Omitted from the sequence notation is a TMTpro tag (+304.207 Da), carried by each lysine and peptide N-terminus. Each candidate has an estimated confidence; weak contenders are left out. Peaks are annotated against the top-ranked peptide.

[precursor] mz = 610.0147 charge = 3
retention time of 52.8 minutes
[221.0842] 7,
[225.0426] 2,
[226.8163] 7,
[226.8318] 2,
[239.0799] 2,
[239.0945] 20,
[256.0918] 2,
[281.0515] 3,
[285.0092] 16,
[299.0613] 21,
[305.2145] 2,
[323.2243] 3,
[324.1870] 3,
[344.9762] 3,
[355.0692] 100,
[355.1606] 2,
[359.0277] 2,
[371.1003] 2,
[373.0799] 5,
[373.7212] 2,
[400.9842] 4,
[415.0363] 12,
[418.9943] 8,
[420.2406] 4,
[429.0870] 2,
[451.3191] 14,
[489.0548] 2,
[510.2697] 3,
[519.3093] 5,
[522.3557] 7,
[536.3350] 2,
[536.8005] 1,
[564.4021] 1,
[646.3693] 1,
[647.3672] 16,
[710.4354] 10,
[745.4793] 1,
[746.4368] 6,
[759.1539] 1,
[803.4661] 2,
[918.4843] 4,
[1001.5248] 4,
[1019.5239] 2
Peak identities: y1 (451.3191), y2 (522.3557), y4 (710.4354), b1 (420.2406), b2 (519.3093), b3 (647.3672), b4 (746.4368), b6 (918.4843), b7 (1019.5239), b7-H2O (1001.5248), intact tag (305.2145)
Proposed sequence: DVQVGDTVTSAK 99%
Elemental formula: C66[13C]14H136N16[15N]4O27 | Calculated monoisotopic mass: 1827.0235 Da | Matched intensity: 23% | Bonds covered: 9 of 11 | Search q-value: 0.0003 | Protein: Elongation factor 4 (lepA, P60930) | Position in protein: 269-280 | Taxon: Bdellovibrio bacteriovorus | Neutral mass: 1827.022 Da | Order taken from the database: G5-D6, T9-S10

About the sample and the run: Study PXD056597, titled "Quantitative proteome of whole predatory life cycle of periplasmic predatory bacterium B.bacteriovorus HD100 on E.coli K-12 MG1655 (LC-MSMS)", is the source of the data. Species: Bdellovibrio bacteriovorus HD100. The sample: strain: HD100 and K-12 MG1655; material: cell pellet; genotype: wild type; medium: Ca/HEPES buffer. Cleavage enzyme: trypsin. Measured on Orbitrap Fusion Lumos.